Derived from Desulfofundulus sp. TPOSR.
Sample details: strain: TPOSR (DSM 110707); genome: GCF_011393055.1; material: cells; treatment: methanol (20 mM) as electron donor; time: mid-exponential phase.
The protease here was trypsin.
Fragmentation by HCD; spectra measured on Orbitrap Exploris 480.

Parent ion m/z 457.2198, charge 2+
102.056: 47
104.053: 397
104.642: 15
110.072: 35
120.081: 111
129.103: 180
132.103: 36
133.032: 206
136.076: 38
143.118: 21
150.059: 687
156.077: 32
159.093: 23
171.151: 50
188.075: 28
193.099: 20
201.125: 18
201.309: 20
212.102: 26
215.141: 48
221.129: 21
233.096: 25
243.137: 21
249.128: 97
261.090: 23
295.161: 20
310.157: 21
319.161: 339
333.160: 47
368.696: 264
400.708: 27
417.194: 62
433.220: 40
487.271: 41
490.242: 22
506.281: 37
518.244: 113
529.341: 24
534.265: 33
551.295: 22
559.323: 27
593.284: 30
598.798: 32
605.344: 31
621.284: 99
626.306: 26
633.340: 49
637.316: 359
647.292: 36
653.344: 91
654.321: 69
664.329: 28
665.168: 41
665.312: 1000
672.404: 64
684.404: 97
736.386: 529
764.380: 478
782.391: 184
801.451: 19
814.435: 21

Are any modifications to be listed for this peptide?
No reportable modification.

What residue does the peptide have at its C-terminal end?
Methionine (M).

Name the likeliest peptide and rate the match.
MERTFVM - 99%

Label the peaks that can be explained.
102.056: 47 E immonium
104.053: 397 M immonium
104.642: 15 unknown
110.072: 35 unknown
120.081: 111 F immonium
129.103: 180 unknown
132.103: 36 unknown
133.032: 206 unknown
136.076: 38 unknown
143.118: 21 unknown
150.059: 687 y1
156.077: 32 unknown
159.093: 23 unknown
171.151: 50 unknown
188.075: 28 unknown
193.099: 20 unknown
201.125: 18 unknown
201.309: 20 unknown
212.102: 26 unknown
215.141: 48 unknown
221.129: 21 unknown
233.096: 25 a2
243.137: 21 unknown
249.128: 97 y2
261.090: 23 b2
295.161: 20 unknown
310.157: 21 unknown
319.161: 339 unknown
333.160: 47 b5++
368.696: 264 unknown
400.708: 27 unknown
417.194: 62 b3
433.220: 40 unknown
487.271: 41 unknown
490.242: 22 unknown
506.281: 37 unknown
518.244: 113 b4
529.341: 24 unknown
534.265: 33 unknown
551.295: 22 unknown
559.323: 27 unknown
593.284: 30 unknown
598.798: 32 unknown
605.344: 31 unknown
621.284: 99 unknown
626.306: 26 unknown
633.340: 49 unknown
637.316: 359 a5
647.292: 36 unknown
653.344: 91 y5
654.321: 69 unknown
664.329: 28 unknown
665.168: 41 unknown
665.312: 1000 b5
672.404: 64 unknown
684.404: 97 unknown
736.386: 529 a6
764.380: 478 b6
782.391: 184 y6
801.451: 19 unknown
814.435: 21 unknown

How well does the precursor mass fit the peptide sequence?
The calculated m/z comes out at 457.2171, for an error of +5.8 ppm.

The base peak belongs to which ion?
Identity of m/z 665.312: b5 - the first 5 residues (MERTF), charge 1+.